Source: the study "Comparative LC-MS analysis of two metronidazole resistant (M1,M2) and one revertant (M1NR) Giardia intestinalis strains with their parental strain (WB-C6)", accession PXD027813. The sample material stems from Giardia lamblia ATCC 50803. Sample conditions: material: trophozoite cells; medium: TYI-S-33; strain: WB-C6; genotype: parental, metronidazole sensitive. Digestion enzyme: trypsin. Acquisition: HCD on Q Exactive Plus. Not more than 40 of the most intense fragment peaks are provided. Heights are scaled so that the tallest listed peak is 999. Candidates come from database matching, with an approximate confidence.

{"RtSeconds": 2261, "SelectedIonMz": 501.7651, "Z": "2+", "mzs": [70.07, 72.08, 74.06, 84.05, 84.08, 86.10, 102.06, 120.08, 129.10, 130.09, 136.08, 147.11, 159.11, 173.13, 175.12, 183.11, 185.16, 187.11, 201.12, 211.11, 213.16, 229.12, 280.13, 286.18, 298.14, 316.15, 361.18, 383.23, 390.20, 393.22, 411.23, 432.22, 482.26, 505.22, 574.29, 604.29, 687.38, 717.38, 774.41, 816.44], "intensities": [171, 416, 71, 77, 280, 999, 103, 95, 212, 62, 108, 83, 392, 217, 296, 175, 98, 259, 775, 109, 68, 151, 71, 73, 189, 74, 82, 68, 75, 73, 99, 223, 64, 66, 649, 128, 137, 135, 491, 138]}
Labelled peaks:
175.12	y1 +R
361.18	y3 +AD
432.22	y4 +A
574.29	y6 +AA
687.38	y7 +L
774.41	y8 +S
229.12	b2 +EV
316.15	b3 +S
211.11	b2-18
298.14	b3-18
411.23	b4-18
482.26	b5-18
102.06	a1
201.12	a2
159.11	internal VS-28
187.11	internal VS
72.08	immonium V
84.05	immonium E-18
86.10	immonium L/I
Suggested sequence: EVSLAAAADR [high]
Chemical formula: C41H71N13O16
Matched intensity: 69%
Backbone bonds with an ion: 6 of 9
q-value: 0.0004
Observed mass: 1001.516 Da